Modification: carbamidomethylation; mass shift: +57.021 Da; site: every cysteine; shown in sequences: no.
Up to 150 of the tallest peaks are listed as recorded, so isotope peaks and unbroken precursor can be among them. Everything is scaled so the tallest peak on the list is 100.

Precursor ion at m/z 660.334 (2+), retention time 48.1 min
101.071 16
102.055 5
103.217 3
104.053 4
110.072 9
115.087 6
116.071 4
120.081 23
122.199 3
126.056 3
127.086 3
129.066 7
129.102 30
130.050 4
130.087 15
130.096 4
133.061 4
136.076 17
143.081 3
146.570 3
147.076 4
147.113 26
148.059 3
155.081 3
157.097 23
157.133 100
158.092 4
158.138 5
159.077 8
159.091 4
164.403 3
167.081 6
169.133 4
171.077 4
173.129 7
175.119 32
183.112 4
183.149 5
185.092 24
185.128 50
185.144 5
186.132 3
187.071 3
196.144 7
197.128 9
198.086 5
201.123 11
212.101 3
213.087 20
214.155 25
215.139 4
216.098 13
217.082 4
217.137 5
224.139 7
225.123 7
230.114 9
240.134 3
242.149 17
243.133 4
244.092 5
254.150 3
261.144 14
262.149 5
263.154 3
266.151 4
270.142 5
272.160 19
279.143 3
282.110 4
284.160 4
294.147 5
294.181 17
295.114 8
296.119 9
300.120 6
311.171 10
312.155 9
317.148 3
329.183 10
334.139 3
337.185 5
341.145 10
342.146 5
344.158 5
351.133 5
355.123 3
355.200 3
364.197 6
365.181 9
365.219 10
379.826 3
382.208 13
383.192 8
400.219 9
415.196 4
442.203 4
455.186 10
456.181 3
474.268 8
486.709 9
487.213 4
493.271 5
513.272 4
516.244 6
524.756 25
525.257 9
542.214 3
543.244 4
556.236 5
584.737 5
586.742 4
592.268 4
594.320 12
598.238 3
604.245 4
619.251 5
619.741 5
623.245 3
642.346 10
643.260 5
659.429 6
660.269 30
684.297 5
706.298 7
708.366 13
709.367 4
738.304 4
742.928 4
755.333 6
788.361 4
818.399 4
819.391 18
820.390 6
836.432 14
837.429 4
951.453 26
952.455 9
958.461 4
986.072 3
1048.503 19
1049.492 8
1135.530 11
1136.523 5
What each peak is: 101.071 [immonium Q]; 120.081 [immonium F]; 129.102 [y1-H2O]; 130.087 [y1-NH3]; 147.113 [y1]; 157.133 [a2]; 158.138 [a2 M+1]; 185.128 [b2]; 186.132 [b2 M+1]; 254.150 [b3-H2O]; 272.160 [b3]; 282.110 [internal SPD-H2O]; 294.181 [y2]; 300.120 [internal SPD]; 341.145 [internal PDQ]; 342.146 [internal PDQ M+1]; 344.158 [internal QNT]; 365.219 [y3]; 415.196 [internal NTQA]; 455.186 [internal PDQN]; 516.244 [y9-NH3^2]; 524.756 [y9^2]; 525.257 [y9^2 M+1]; 556.236 [internal PDQNT]; 594.320 [y5]; 684.297 [internal PDQNTQ]; 708.366 [y6]; 709.367 [y6 M+1]; 819.391 [y7-NH3]; 820.390 [y7-NH3 M+1]; 836.432 [y7]; 837.429 [y7 M+1]; 951.453 [y8]; 952.455 [y8 M+1]; 1048.503 [y9]; 1135.530 [y10]
Best match: AISPDQNTQAFK
ID confidence: almost certain, 99%
Formula: C57H90N16O20; Monoisotopic mass: 1318.6517 Da; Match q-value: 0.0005; Cleavage: one end was not made by the enzyme

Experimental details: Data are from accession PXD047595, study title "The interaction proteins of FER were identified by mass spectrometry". Sampled organism(s): Arabidopsis thaliana. Immunoprecipitation-mass spectrometry was used to identify proteins interacting with the receptor-like kinase FERONIA in Arabidopsis, using FER-GFP transgenic plants. A control pull-down was compared with FER-GFP pull-downs at 0 h and 6 h. Sample conditions: genotype: FER-GFP transgenic; treatment: FER-GFP pull-down. Enzymatic digestion was performed using trypsin. The fragmentation method was HCD, and the measurements were made on Q Exactive Plus.